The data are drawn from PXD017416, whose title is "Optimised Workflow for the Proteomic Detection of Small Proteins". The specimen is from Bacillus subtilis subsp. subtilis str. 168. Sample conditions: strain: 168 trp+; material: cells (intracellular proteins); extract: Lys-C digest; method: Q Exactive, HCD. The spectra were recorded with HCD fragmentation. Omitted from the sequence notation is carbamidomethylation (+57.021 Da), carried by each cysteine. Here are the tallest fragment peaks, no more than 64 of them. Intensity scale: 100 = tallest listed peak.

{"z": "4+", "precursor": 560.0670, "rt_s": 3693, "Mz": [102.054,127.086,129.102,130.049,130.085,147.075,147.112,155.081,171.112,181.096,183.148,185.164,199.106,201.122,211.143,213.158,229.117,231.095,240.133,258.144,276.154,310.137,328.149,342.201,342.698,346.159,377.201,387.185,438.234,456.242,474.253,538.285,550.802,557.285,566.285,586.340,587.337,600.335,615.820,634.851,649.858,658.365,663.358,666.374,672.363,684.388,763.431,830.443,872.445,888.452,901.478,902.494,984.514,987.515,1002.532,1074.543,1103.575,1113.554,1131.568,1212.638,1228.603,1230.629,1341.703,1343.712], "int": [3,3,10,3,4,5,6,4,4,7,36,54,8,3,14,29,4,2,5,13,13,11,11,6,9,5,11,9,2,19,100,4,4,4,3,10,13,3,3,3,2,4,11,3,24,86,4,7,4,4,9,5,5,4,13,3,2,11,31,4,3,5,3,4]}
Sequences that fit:
* IVETAKRSGASVSGPIPLPTEK (prob. 99%)
Molecular formula: C98H169N27O32
Calculated mass: 2236.2427 Da
Mass error: -1.7 ppm
Share of listed intensity explained: 76%
Bonds covered: 11 of 21
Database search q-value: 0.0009
Residues whose order the peaks leave open: I1-V2, T4-S11, S13-G14, P15-I16
Labelled peaks:
  102.054 imm E
  127.086 int(GP-CO)
  129.102 y1-H2O
  130.085 y1-NH3
  147.112 y1
  155.081 int(GP)
  171.112 int(PT-CO)
  181.096 int(PT-H2O)
  183.148 int(PI-CO)
  185.164 a2
  199.106 int(PT)
  211.143 int(PI)
  213.158 b2
  229.117 y4-NH3^2
  231.095 int(ET)
  258.144 y2-H2O
  276.154 y2
  310.137 int(PTE-H2O)
  328.149 int(PTE)
  342.201 b3
  342.698 y6^2
  377.201 y3
  456.242 y4-H2O
  474.253 y4
  538.285 int(PLPTE)
  550.802 b11^2
  587.337 y5
  600.335 b12^2
  634.851 b13-H2O^2
  663.358 b14-H2O^2
  666.374 y6-H2O
  672.363 b14^2
  684.388 y6
  1343.712 b14